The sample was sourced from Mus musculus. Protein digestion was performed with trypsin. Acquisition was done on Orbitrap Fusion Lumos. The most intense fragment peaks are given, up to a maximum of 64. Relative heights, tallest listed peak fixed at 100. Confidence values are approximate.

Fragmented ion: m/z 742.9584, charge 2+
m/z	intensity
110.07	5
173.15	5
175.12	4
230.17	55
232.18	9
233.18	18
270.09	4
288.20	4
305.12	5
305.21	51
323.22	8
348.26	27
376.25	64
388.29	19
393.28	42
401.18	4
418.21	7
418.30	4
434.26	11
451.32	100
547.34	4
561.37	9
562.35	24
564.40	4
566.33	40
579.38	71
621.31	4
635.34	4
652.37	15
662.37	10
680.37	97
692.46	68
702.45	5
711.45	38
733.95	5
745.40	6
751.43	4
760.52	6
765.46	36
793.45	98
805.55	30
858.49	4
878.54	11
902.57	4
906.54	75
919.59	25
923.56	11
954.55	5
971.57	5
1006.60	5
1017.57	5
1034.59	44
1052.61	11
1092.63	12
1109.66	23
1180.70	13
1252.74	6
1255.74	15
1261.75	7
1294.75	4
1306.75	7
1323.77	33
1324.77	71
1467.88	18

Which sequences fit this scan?
[TMTpro]-AW[Trp->Kynurenin]NLLQK[TMTpro]
Estimated confidence: 0.90
Other contenders: none close

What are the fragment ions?
451.32  y1
579.38  y2
692.46  y3
805.55  y4
919.59  y5
1109.66  y6
376.25  b1
566.33  b2
680.37  b3
793.45  b4
906.54  b5
1034.59  b6
561.37  y2-H2O
562.35  y2-NH3
902.57  y5-NH3
1092.63  y6-NH3
1017.57  b6-NH3
348.26  a1
652.37  a3
765.46  a4
878.54  a5
1006.60  a6
733.95  parent-H2O 2+
305.12  internal W[Trp->Kynurenin]N
418.21  internal W[Trp->Kynurenin]NL
305.21  whole tag

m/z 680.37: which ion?
Ion b3 is the peak at m/z 680.37: the first 3 residues (AWN), charge 1+.

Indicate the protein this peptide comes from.
Bifunctional coenzyme A synthase (Coasy, Q9DBL7), residues 547 to 553.

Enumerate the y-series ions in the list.
y1, y2, y3, y4, y5 and y6.

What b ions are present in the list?
b1, b2, b3, b4, b5 and b6.